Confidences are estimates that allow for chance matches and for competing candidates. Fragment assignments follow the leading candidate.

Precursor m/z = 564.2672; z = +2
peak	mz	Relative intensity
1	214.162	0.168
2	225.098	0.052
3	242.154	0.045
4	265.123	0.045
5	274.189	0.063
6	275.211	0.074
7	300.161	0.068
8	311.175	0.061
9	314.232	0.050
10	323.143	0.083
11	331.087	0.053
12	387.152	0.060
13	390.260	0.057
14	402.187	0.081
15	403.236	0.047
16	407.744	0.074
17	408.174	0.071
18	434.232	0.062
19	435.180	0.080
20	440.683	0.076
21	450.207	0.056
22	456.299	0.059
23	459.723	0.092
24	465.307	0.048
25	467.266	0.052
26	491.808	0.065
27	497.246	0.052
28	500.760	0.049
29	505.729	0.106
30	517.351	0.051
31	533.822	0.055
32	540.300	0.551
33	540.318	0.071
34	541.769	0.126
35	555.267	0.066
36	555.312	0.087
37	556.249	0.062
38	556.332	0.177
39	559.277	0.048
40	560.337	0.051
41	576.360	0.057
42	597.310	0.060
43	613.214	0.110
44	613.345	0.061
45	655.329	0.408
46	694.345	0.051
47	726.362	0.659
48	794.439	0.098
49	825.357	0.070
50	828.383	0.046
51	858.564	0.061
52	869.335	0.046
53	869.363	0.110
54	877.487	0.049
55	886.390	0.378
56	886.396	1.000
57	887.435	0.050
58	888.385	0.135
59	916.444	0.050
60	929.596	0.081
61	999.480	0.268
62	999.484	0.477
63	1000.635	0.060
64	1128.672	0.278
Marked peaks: 274.19 is y2+ +VR; 403.24 is y3+ +E; 540.30 is y4+ +H; 655.33 is y5+ +D; 726.36 is y6+ +A; 886.39 is y7+ +C[+57.0215]; 999.48 is y8+ +L; 242.15 is b2+ +[+57.0215]-AL; 402.19 is b3+ +C[+57.0215]; 869.36 is y7-NH3+; 214.16 is a2+; 555.27 is prec-H2O++
Call: [+57.0215]-ALC[+57.0215]ADHEVR [likely]
Neutral mass: 1126.520 Da

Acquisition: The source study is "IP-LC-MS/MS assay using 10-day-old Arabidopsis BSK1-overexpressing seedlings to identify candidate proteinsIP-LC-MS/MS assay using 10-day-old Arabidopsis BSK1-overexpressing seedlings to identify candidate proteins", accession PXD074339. The origin of the sample is Arabidopsis thaliana. Sample details: material: seedlings; time: 10 days; extract: anti-GFP immunoprecipitation. Cleavage enzyme: trypsin. Run on timsTOF Pro, fragmented with CID.